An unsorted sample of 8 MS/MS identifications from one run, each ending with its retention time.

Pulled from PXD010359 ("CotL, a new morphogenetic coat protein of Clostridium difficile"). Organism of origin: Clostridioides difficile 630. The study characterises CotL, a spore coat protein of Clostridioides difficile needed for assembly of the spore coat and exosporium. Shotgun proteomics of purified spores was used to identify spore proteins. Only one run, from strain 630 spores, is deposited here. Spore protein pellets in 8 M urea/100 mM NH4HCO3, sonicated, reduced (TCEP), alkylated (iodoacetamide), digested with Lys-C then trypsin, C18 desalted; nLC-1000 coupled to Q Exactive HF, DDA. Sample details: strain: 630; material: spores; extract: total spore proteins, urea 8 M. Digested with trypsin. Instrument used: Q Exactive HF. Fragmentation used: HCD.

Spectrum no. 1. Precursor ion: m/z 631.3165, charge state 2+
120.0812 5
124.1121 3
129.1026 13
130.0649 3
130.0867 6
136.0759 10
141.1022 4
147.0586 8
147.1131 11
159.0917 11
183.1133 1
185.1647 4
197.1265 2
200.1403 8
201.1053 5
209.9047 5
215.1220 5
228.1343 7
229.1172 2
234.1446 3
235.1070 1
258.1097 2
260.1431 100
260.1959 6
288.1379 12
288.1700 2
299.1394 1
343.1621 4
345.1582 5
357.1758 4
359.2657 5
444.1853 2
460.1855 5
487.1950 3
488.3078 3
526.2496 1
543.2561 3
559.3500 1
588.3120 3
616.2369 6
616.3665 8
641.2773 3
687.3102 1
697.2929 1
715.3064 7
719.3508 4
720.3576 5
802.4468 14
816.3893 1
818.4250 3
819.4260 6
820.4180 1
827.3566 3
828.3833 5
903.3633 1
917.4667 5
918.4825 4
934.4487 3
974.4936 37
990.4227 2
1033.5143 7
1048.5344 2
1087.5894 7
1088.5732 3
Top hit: [Carbamyl]-MLGDWGAEVIK [0.85]; other [0.15]
Annotation:
120.0812 5 unknown
124.1121 3 unknown
129.1026 13 y1-H2O+
130.0649 3 unknown
130.0867 6 y1-NH3+
136.0759 10 unknown
141.1022 4 unknown
147.0586 8 a1+
147.1131 11 y1+
159.0917 11 immonium W
183.1133 1 unknown
185.1647 4 unknown
197.1265 2 unknown
200.1403 8 unknown
201.1053 5 unknown
209.9047 5 unknown
215.1220 5 unknown
228.1343 7 unknown
229.1172 2 EV internal
234.1446 3 unknown
235.1070 1 unknown
258.1097 2 GAE internal
260.1431 100 a2+
260.1959 6 y2+
288.1379 12 b2+
288.1700 2 unknown
299.1394 1 unknown
343.1621 4 unknown
345.1582 5 b3+
357.1758 4 GAEV internal
359.2657 5 y3+
444.1853 2 WGAE internal
460.1855 5 b4+
487.1950 3 unknown
488.3078 3 y4+
526.2496 1 unknown
543.2561 3 unknown
559.3500 1 y5+
588.3120 3 unknown
616.2369 6 unknown
616.3665 8 y6+
641.2773 3 unknown
687.3102 1 unknown
697.2929 1 unknown
715.3064 7 unknown
719.3508 4 unknown
720.3576 5 unknown
802.4468 14 y7+
816.3893 1 unknown
818.4250 3 unknown
819.4260 6 unknown
820.4180 1 unknown
827.3566 3 unknown
828.3833 5 unknown
903.3633 1 b8+
917.4667 5 y8+
918.4825 4 unknown
934.4487 3 unknown
974.4936 37 y9+
990.4227 2 unknown
1033.5143 7 unknown
1048.5344 2 unknown
1087.5894 7 y10+
1088.5732 3 unknown
RT: 67.3 min

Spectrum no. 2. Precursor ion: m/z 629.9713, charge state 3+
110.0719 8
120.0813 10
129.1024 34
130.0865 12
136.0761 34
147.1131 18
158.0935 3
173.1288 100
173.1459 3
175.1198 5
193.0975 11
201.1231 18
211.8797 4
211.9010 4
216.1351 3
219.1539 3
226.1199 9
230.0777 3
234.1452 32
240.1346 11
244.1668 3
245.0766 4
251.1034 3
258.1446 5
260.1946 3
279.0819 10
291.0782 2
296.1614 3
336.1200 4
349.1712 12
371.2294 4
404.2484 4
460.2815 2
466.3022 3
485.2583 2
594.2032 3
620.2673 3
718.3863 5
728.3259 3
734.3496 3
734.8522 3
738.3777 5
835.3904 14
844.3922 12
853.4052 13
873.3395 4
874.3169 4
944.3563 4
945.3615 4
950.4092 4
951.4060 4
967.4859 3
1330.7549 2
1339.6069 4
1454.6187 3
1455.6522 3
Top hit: SLGYDEEKIN[Deamidated]NFKDSK [0.95]
Annotation:
110.0719 8 unknown
120.0813 10 immonium F
129.1024 34 y1-H2O+
130.0865 12 y1-NH3+
136.0761 34 immonium Y
147.1131 18 y1+
158.0935 3 unknown
173.1288 100 a2+
173.1459 3 unknown
175.1198 5 unknown
193.0975 11 unknown
201.1231 18 b2+
211.8797 4 unknown
211.9010 4 unknown
216.1351 3 y2-H2O+
219.1539 3 unknown
226.1199 9 unknown
230.0777 3 N[Deamidated]N internal
234.1452 32 y2+
240.1346 11 b3-H2O+
244.1668 3 unknown
245.0766 4 DE internal
251.1034 3 unknown
258.1446 5 b3+
260.1946 3 unknown
279.0819 10 unknown
291.0782 2 unknown
296.1614 3 unknown
336.1200 4 GYD internal
349.1712 12 y3+
371.2294 4 EKI internal
404.2484 4 unknown
460.2815 2 unknown
466.3022 3 unknown
485.2583 2 unknown
594.2032 3 unknown
620.2673 3 unknown
718.3863 5 unknown
728.3259 3 unknown
734.3496 3 y12++
734.8522 3 y12++ isotope
738.3777 5 y6+
835.3904 14 y7-H2O+
844.3922 12 y14++
853.4052 13 y7+
873.3395 4 unknown
874.3169 4 unknown
944.3563 4 unknown
945.3615 4 unknown
950.4092 4 unknown
951.4060 4 unknown
967.4859 3 unknown
1330.7549 2 unknown
1339.6069 4 unknown
1454.6187 3 unknown
1455.6522 3 unknown
RT: 35.4 min

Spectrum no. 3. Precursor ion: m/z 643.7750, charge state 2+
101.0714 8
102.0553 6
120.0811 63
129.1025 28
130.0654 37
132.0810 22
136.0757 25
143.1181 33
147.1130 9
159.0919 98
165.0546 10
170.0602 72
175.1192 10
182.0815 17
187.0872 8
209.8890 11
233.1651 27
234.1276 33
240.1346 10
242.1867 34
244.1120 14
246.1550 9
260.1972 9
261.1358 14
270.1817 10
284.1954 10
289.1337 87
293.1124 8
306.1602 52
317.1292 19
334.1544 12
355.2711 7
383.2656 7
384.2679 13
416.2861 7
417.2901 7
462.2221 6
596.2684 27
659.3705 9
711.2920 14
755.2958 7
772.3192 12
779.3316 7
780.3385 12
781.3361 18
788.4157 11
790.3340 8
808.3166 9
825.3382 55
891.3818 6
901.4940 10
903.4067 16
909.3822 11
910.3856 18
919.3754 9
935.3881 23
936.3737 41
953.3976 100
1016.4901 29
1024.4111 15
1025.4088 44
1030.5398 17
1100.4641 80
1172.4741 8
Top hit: WFQNDREEY [0.99]
Annotation:
101.0714 8 immonium Q
102.0553 6 immonium E
120.0811 63 immonium F
129.1025 28 unknown
130.0654 37 unknown
132.0810 22 unknown
136.0757 25 immonium Y
143.1181 33 unknown
147.1130 9 unknown
159.0919 98 immonium W
165.0546 10 unknown
170.0602 72 unknown
175.1192 10 unknown
182.0815 17 y1+
187.0872 8 unknown
209.8890 11 unknown
233.1651 27 unknown
234.1276 33 unknown
240.1346 10 unknown
242.1867 34 unknown
244.1120 14 unknown
246.1550 9 unknown
260.1972 9 unknown
261.1358 14 unknown
270.1817 10 unknown
284.1954 10 unknown
289.1337 87 unknown
293.1124 8 y2-H2O+
306.1602 52 a2+
317.1292 19 unknown
334.1544 12 b2+
355.2711 7 unknown
383.2656 7 unknown
384.2679 13 unknown
416.2861 7 unknown
417.2901 7 unknown
462.2221 6 unknown
596.2684 27 y4+
659.3705 9 unknown
711.2920 14 y5+
755.2958 7 unknown
772.3192 12 unknown
779.3316 7 unknown
780.3385 12 unknown
781.3361 18 unknown
788.4157 11 unknown
790.3340 8 unknown
808.3166 9 y6-NH3+
825.3382 55 y6+
891.3818 6 unknown
901.4940 10 unknown
903.4067 16 unknown
909.3822 11 unknown
910.3856 18 unknown
919.3754 9 unknown
935.3881 23 y7-H2O+
936.3737 41 y7-NH3+
953.3976 100 y7+
1016.4901 29 unknown
1024.4111 15 unknown
1025.4088 44 unknown
1030.5398 17 unknown
1100.4641 80 y8+
1172.4741 8 unknown
RT: 43.5 min

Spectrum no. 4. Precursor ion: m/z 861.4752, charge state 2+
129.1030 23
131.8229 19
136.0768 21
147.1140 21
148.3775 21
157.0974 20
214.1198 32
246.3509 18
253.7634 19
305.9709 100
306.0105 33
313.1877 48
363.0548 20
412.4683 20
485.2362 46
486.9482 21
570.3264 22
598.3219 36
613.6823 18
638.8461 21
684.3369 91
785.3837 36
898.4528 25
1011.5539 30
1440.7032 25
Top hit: [Carbamyl]-LGVDGLLIITPYYNK [0.90]
Annotation:
129.1030 23 a1+
131.8229 19 unknown
136.0768 21 immonium Y
147.1140 21 y1+
148.3775 21 unknown
157.0974 20 b1+
214.1198 32 b2+
246.3509 18 unknown
253.7634 19 unknown
305.9709 100 unknown
306.0105 33 unknown
313.1877 48 b3+
363.0548 20 unknown
412.4683 20 unknown
485.2362 46 b5+
486.9482 21 unknown
570.3264 22 a6+
598.3219 36 b6+
613.6823 18 unknown
638.8461 21 unknown
684.3369 91 y5+
785.3837 36 y6+
898.4528 25 unknown
1011.5539 30 y8+
1440.7032 25 unknown
RT: 102.9 min

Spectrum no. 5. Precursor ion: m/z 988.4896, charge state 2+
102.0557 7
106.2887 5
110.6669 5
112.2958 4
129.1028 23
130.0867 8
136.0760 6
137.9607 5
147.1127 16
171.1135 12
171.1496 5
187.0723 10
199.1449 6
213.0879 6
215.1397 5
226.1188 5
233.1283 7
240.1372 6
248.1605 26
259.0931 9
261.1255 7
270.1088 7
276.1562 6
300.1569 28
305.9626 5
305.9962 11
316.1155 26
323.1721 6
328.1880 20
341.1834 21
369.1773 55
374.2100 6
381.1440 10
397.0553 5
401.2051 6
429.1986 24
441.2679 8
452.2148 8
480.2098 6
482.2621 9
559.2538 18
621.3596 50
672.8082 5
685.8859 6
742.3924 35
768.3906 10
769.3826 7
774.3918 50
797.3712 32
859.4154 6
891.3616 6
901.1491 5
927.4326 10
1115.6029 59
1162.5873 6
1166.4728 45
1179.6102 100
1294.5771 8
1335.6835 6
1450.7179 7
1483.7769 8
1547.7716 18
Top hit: IGEEPN[Deamidated]GVPSNLM[Oxidation]PYITK [0.98]
Annotation:
102.0557 7 immonium E
106.2887 5 unknown
110.6669 5 unknown
112.2958 4 unknown
129.1028 23 y1-H2O+
130.0867 8 y1-NH3+
136.0760 6 immonium Y
137.9607 5 unknown
147.1127 16 y1+
171.1135 12 b2+
171.1496 5 unknown
187.0723 10 GE internal
199.1449 6 unknown
213.0879 6 PN[Deamidated] internal
215.1397 5 IT internal
226.1188 5 unknown
233.1283 7 unknown
240.1372 6 unknown
248.1605 26 y2+
259.0931 9 EE internal
261.1255 7 LM[Oxidation] internal
270.1088 7 PN[Deamidated]G internal
276.1562 6 unknown
300.1569 28 b3+
305.9626 5 unknown
305.9962 11 unknown
316.1155 26 GEE internal
323.1721 6 unknown
328.1880 20 unknown
341.1834 21 GVPS internal
369.1773 55 PN[Deamidated]GV internal
374.2100 6 PYI internal
381.1440 10 unknown
397.0553 5 unknown
401.2051 6 a4+
429.1986 24 b4+
441.2679 8 unknown
452.2148 8 unknown
480.2098 6 unknown
482.2621 9 unknown
559.2538 18 PSNLM[Oxidation] internal
621.3596 50 y5+
672.8082 5 unknown
685.8859 6 unknown
742.3924 35 y14-CH4SO++
768.3906 10 y6+
769.3826 7 unknown
774.3918 50 y14++
797.3712 32 b8+
859.4154 6 unknown
891.3616 6 unknown
901.1491 5 unknown
927.4326 10 unknown
1115.6029 59 y10-CH4SO+
1162.5873 6 y10-NH3+
1166.4728 45 unknown
1179.6102 100 y10+
1294.5771 8 unknown
1335.6835 6 y12+
1450.7179 7 y13+
1483.7769 8 y14-CH4SO+
1547.7716 18 y14+
RT: 69.5 min

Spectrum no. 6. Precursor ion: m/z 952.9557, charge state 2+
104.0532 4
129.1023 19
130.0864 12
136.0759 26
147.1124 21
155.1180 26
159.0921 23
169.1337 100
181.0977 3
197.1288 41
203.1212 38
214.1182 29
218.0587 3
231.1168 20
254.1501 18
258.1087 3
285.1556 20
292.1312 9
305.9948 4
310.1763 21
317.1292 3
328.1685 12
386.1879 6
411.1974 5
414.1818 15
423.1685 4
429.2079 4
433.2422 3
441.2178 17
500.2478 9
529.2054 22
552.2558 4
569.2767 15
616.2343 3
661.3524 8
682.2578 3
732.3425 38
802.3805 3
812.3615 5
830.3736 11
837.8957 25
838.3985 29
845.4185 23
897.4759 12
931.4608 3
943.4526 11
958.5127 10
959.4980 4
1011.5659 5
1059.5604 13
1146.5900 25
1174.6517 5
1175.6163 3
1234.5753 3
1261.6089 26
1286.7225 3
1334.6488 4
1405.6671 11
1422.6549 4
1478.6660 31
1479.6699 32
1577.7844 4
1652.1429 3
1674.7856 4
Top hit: VMPVGC[Carbamidomethyl]N[Deamidated]STIIYQMYK [0.99]
Annotation:
104.0532 4 immonium M
129.1023 19 y1-H2O+
130.0864 12 y1-NH3+
136.0759 26 immonium Y
147.1124 21 y1+
155.1180 26 unknown
159.0921 23 unknown
169.1337 100 PV-CO internal
181.0977 3 unknown
197.1288 41 PV internal
203.1212 38 a2+
214.1182 29 unknown
218.0587 3 GC[Carbamidomethyl] internal
231.1168 20 b2+
254.1501 18 PVG internal
258.1087 3 unknown
285.1556 20 unknown
292.1312 9 YQ internal
305.9948 4 unknown
310.1763 21 y2+
317.1292 3 VGC[Carbamidomethyl] internal
328.1685 12 b3+
386.1879 6 unknown
411.1974 5 unknown
414.1818 15 PVGC[Carbamidomethyl] internal
423.1685 4 YQM internal
429.2079 4 unknown
433.2422 3 unknown
441.2178 17 y3+
500.2478 9 unknown
529.2054 22 PVGC[Carbamidomethyl]N[Deamidated] internal
552.2558 4 y4-NH3+
569.2767 15 y4+
616.2343 3 unknown
661.3524 8 unknown
682.2578 3 unknown
732.3425 38 y5+
802.3805 3 unknown
812.3615 5 unknown
830.3736 11 unknown
837.8957 25 y14++
838.3985 29 y14++ isotope
845.4185 23 y6+
897.4759 12 unknown
931.4608 3 unknown
943.4526 11 unknown
958.5127 10 y7+
959.4980 4 unknown
1011.5659 5 unknown
1059.5604 13 y8+
1146.5900 25 y9+
1174.6517 5 unknown
1175.6163 3 unknown
1234.5753 3 unknown
1261.6089 26 y10+
1286.7225 3 unknown
1334.6488 4 unknown
1405.6671 11 unknown
1422.6549 4 unknown
1478.6660 31 y12+
1479.6699 32 y12+ isotope
1577.7844 4 unknown
1652.1429 3 unknown
1674.7856 4 y14+
RT: 81.6 min

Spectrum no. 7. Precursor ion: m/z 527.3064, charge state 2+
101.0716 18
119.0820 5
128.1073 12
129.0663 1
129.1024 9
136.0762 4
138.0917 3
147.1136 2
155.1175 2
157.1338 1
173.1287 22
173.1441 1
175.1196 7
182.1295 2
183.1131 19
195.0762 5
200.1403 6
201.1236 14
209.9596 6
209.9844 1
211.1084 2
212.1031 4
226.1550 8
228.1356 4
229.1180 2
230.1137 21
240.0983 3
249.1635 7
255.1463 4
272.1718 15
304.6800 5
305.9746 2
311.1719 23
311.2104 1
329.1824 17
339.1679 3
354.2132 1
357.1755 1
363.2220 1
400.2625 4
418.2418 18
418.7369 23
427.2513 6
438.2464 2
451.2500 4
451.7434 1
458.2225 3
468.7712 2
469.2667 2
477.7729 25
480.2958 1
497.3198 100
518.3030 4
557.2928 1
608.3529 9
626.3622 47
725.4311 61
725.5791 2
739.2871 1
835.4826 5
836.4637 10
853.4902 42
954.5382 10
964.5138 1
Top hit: VTQVEPKPR [0.99]
Annotation:
101.0716 18 immonium Q
119.0820 5 unknown
128.1073 12 unknown
129.0663 1 unknown
129.1024 9 unknown
136.0762 4 unknown
138.0917 3 unknown
147.1136 2 unknown
155.1175 2 unknown
157.1338 1 unknown
173.1287 22 a2+
173.1441 1 unknown
175.1196 7 y1+
182.1295 2 unknown
183.1131 19 b2-H2O+
195.0762 5 unknown
200.1403 6 QV-CO internal
201.1236 14 b2+
209.9596 6 unknown
209.9844 1 unknown
211.1084 2 VE-H2O internal
212.1031 4 TQ-H2O internal
226.1550 8 PK internal
228.1356 4 QV internal
229.1180 2 VE internal
230.1137 21 TQ internal
240.0983 3 unknown
249.1635 7 y4++
255.1463 4 y2-NH3+
272.1718 15 y2+
304.6800 5 y5-H2O++
305.9746 2 unknown
311.1719 23 b3-H2O+
311.2104 1 unknown
329.1824 17 b3+
339.1679 3 QVE-H2O internal
354.2132 1 y6-H2O++
357.1755 1 QVE internal
363.2220 1 y6++
400.2625 4 unknown
418.2418 18 y7-H2O++
418.7369 23 y7-NH3++
427.2513 6 y7++
438.2464 2 unknown
451.2500 4 unknown
451.7434 1 unknown
458.2225 3 TQVE internal
468.7712 2 y8-H2O++
469.2667 2 unknown
477.7729 25 y8++
480.2958 1 y4-NH3+
497.3198 100 y4+
518.3030 4 parent-H2O++
557.2928 1 b5+
608.3529 9 y5-H2O+
626.3622 47 y5+
725.4311 61 y6+
725.5791 2 unknown
739.2871 1 unknown
835.4826 5 y7-H2O+
836.4637 10 y7-NH3+
853.4902 42 y7+
954.5382 10 y8+
964.5138 1 unknown
RT: 16.6 min

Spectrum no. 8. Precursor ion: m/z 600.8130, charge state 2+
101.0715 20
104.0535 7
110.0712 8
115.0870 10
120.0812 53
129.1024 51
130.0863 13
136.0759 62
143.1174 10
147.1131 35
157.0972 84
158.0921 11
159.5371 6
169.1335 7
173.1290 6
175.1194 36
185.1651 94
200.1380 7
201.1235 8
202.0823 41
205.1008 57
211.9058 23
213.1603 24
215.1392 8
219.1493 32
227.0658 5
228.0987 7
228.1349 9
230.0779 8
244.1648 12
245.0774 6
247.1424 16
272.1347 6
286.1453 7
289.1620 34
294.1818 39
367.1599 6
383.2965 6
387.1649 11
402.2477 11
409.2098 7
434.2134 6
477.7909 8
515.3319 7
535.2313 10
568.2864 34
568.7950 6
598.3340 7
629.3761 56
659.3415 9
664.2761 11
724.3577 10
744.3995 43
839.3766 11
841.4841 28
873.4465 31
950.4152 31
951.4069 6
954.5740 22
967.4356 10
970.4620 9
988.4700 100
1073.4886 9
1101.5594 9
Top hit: VLDEN[Deamidated]NIQVR [0.98]
Annotation:
101.0715 20 immonium Q
104.0535 7 unknown
110.0712 8 unknown
115.0870 10 unknown
120.0812 53 unknown
129.1024 51 unknown
130.0863 13 unknown
136.0759 62 unknown
143.1174 10 unknown
147.1131 35 unknown
157.0972 84 unknown
158.0921 11 y1-NH3+
159.5371 6 unknown
169.1335 7 unknown
173.1290 6 unknown
175.1194 36 y1+
185.1651 94 a2+
200.1380 7 unknown
201.1235 8 unknown
202.0823 41 unknown
205.1008 57 unknown
211.9058 23 unknown
213.1603 24 b2+
215.1392 8 unknown
219.1493 32 unknown
227.0658 5 unknown
228.0987 7 unknown
228.1349 9 unknown
230.0779 8 unknown
244.1648 12 unknown
245.0774 6 unknown
247.1424 16 unknown
272.1347 6 unknown
286.1453 7 unknown
289.1620 34 unknown
294.1818 39 unknown
367.1599 6 unknown
383.2965 6 unknown
387.1649 11 unknown
402.2477 11 y3+
409.2098 7 unknown
434.2134 6 unknown
477.7909 8 unknown
515.3319 7 y4+
535.2313 10 unknown
568.2864 34 unknown
568.7950 6 unknown
598.3340 7 unknown
629.3761 56 y5+
659.3415 9 unknown
664.2761 11 unknown
724.3577 10 unknown
744.3995 43 y6+
839.3766 11 unknown
841.4841 28 unknown
873.4465 31 y7+
950.4152 31 unknown
951.4069 6 unknown
954.5740 22 unknown
967.4356 10 unknown
970.4620 9 y8-H2O+
988.4700 100 y8+
1073.4886 9 unknown
1101.5594 9 y9+
RT: 39.6 min